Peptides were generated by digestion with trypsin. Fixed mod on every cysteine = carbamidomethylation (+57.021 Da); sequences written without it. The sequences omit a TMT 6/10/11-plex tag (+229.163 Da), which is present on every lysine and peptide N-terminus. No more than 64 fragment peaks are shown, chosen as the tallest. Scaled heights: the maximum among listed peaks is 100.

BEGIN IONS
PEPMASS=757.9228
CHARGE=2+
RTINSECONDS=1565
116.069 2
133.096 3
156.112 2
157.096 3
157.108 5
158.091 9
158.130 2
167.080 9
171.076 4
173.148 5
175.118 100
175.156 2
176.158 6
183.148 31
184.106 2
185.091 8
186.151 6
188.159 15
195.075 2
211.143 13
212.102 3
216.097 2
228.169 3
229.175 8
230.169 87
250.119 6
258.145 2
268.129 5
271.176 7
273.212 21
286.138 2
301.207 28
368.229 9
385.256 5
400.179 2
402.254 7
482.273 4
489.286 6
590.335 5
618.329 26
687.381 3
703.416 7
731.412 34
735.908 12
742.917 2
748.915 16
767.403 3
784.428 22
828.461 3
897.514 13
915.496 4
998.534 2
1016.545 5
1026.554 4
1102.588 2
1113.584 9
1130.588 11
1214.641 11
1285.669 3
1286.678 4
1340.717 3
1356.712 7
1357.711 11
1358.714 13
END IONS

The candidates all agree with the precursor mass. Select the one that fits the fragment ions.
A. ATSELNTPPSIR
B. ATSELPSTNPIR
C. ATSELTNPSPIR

The answer is B.

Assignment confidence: secure
Fragment ions:
- 157.10: int. PS-CO
- 157.11: y1-H2O
- 158.09: y1-NH3
- 167.08: int. PS-H2O
- 175.12: y1
- 183.15: int. LP-CO
- 184.11: int. NP-CO
- 185.09: int. PS
- 211.14: int. LP
- 212.10: int. NP
- 216.10: int. TN
- 230.17: intact tag
- 268.13: int. PST-H2O
- 271.18: y2-NH3
- 273.21: a1
- 286.14: int. PST
- 301.21: b1
- 368.23: y3-NH3
- 385.26: y3
- 400.18: int. PSTN
- 402.25: b2
- 482.27: y4-NH3
- 489.29: b3
- 590.34: a4
- 618.33: b4
- 687.38: y6
- 703.42: a5
- 731.41: b5
- 748.92: p-H2O 2+
- 767.40: y7-NH3
- 784.43: y7
- 828.46: b6
- 897.51: y8
- 915.50: b7
- 998.53: b8-H2O
- 1016.55: b8
- 1026.55: y9
- 1102.59: a9
- 1113.58: y10
- 1130.59: b9
- 1214.64: y11
- 1340.72: b11